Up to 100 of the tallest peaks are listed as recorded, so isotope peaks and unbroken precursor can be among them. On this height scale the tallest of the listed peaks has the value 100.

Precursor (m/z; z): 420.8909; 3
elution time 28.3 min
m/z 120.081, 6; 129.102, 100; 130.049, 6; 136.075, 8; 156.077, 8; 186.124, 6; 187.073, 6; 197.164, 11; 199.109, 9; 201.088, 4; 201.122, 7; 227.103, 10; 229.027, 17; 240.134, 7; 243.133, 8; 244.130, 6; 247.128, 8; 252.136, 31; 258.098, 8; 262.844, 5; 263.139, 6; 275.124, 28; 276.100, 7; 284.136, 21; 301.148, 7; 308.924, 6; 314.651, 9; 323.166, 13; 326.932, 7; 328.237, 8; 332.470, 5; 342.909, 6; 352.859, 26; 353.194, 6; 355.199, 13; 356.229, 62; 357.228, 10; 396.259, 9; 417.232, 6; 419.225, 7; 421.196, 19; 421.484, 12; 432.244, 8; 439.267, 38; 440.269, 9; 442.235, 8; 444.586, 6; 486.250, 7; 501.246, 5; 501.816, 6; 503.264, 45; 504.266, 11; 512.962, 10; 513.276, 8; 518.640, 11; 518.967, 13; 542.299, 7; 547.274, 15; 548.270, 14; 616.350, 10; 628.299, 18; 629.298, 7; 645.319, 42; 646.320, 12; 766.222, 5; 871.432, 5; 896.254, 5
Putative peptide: KGGIM[+15.9949]LPEKSQG
Probability: 99%
Modifications: oxidation on M5
Calculated monoisotopic mass: 1259.6544 Da
Explained intensity: 41%
Cleavages seen: 6 of 11
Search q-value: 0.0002
From protein: 10 kDa heat shock protein, mitochondrial (HSPE1, P61604)
Protein positions: 28-39
Measured neutral mass: 1259.651 Da
Order not fixed by the main ion series: K1-G2, G3-I4, K9-G12
Explained peaks: y4+ = 419.225, y5+ = 548.270, y6+ = 645.319, y6++ = 323.166, b2+ = 186.124, b4+ = 356.229, b5+ = 503.264, b5++ = 252.136, b6+ = 616.350, y2-NH3+ = 187.073, y6-NH3+ = 628.299, y6-NH3++ = 314.651, b5-CH4SO+ = 439.267, b5-H2O++ = 243.133, a4+ = 328.237, int(PEK) = 355.199, b5-CH4SO+ 13C = 440.269, b5+ 13C = 504.266, y6-NH3+ 13C = 629.298, y6+ 13C = 646.320

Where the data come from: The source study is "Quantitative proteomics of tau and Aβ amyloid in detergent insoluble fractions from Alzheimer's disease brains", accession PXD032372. Source organism: Homo sapiens. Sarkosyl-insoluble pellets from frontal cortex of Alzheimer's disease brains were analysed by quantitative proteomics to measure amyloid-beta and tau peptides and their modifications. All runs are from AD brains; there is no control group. Experimental condition: material: frontal cortex; clinical group: Alzheimer's disease. Enzyme used for proteolysis: Lys-N. Instrument and fragmentation method: Orbitrap Eclipse, HCD.